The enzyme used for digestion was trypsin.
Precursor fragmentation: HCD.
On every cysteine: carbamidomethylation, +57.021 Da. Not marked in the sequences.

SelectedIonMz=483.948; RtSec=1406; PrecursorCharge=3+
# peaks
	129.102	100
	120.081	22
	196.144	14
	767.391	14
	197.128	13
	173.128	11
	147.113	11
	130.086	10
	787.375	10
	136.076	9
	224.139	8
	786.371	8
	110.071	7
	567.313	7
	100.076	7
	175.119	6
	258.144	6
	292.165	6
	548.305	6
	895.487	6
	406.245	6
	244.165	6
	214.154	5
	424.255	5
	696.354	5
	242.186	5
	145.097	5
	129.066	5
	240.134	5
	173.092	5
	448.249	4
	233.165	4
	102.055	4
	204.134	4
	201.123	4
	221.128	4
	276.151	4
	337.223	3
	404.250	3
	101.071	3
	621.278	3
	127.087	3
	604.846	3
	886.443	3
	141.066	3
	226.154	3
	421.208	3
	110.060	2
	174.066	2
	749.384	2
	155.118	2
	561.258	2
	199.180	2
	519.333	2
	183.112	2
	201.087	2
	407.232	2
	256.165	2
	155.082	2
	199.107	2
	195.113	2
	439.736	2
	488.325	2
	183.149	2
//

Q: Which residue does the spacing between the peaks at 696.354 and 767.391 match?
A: The observed gap, 71.037, agrees with the residue mass of alanine (A), 71.037.

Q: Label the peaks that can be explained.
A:
147.113: y1
404.250: y3
567.313: y4
696.354: y5
767.391: y6
895.487: y7
448.249: y7++
548.305: y9++
604.846: y10++
129.102: y1-H2O
130.086: y1-NH3
258.144: y2-H2O
749.384: y6-H2O
439.736: y7-NH3++
224.139: b2-H2O
337.223: b3-H2O
424.255: b4-H2O
101.071: a1
214.154: a2
421.208: int. EYK
102.055: immonium E
136.076: immonium Y

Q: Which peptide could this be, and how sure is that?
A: QLLSLKAEYKEK [99%]

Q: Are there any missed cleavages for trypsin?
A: Yes, 2: after K6 and K10.

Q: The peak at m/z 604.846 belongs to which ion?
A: It is y10++ at m/z 604.846: the last 10 residues (LSLKAEYKEK), charge 2+.

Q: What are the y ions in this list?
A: y1, y3, y4, y5, y6, y7, y9 and y10.